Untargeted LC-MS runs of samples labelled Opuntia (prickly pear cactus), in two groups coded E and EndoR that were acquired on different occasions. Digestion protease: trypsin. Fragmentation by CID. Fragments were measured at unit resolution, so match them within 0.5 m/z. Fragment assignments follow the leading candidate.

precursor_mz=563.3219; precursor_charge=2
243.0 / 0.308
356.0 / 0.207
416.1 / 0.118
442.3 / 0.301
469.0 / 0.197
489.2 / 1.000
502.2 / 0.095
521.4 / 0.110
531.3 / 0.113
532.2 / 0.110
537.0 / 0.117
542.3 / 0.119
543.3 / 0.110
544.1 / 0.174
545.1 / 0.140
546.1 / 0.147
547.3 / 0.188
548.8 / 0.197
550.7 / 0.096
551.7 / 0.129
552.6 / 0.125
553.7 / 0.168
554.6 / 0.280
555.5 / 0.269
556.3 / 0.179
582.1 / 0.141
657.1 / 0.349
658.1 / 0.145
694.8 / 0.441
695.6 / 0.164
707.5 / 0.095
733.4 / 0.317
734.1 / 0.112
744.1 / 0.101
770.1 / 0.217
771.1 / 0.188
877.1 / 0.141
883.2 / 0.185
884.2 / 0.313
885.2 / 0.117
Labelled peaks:
416.1	y3
544.1	y4
657.1	y5
770.1	y6
883.2	y7
442.3	y7 2+
243.0	b2
356.0	b3
469.0	b4
582.1	b5
658.1	y5 isotope
Assignment: LEIILQHLM(+15.99)
Conf.: good, 85%
Lower-ranked matches: LEIILQH(+15.99)LM - speculative, 15%
Localization is not certain.
Modifications: oxidation on M9
Formula: C51H88N12O14S
Monoisotopic mass: 1124.6264 Da
Precursor mass error: +2.6 ppm
Explained intensity: 29%
Bond coverage: 5 of 8
Measured neutral mass: 1124.629 Da
Specificity: one end was not made by the enzyme